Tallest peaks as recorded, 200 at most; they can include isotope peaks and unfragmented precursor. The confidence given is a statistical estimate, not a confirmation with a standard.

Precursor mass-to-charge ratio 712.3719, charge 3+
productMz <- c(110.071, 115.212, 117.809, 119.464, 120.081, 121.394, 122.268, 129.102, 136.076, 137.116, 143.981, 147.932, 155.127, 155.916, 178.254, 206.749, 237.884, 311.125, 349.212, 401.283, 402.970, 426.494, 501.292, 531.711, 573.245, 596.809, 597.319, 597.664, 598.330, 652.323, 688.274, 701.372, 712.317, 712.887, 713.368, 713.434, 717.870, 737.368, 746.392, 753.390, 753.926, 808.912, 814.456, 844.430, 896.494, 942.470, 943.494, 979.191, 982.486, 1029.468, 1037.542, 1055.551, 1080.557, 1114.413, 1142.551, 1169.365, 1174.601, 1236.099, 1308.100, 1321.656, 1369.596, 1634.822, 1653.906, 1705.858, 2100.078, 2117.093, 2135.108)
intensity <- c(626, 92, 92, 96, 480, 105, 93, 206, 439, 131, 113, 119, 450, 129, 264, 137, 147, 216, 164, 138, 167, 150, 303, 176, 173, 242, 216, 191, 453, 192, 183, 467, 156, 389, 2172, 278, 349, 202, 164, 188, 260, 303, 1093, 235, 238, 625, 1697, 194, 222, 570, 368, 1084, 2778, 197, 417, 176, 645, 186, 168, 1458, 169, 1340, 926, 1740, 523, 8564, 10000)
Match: ENTHFTVLIHELAEAFQK[Label:13C(6)15N(2)]
ID confidence: confident, 99%
Formula: C91[13C]6H147N23[15N]2O29
Precursor mass error: +0.0 ppm
Intensity explained: 61%
Bond coverage: 12 of 17
Source protein: Chitinase-3-like protein 2 (CHI3L2, Q15782)
Residues: 151-168
Taxon: Homo sapiens
Precursor neutral mass: 2134.094 Da
Assigned peaks: y(1)+ = 155.127, y(4)+ = 501.292, y(6)+ = 701.372, y(7)+ = 814.456, y(8)+ = 943.494, y(9)+ = 1080.557, y(10)++ = 597.319, y(13)++ = 753.926, y(14)+ = 1653.906, y(15)+++ = 597.664, b(8)+ = 942.470, b(9)+ = 1055.551, b(10)++ = 596.809, b(11)+ = 1321.656, b(12)++ = 717.870, b(13)++ = 753.390, b(14)+ = 1634.822, b(15)+ = 1705.858, y(1)-H2O+ = 137.116, b(9)-H2O+ = 1037.542, b(10)-H2O+ = 1174.601, b(11)-H2O++ = 652.323, b(14)-H2O++ = 808.912, b(15)-H2O++ = 844.430, b(17)-NH3++ = 982.486, precursor+ = 2135.108, imm. H = 110.071, imm. F = 120.081

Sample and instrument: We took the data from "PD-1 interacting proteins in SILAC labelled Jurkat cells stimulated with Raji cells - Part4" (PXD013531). Sample species: Homo sapiens. Cleaved with trypsin. Mass spectrometer used: Orbitrap Fusion Lumos. Where isotope peaks gave a fragment's charge, it was converted to its singly charged m/z.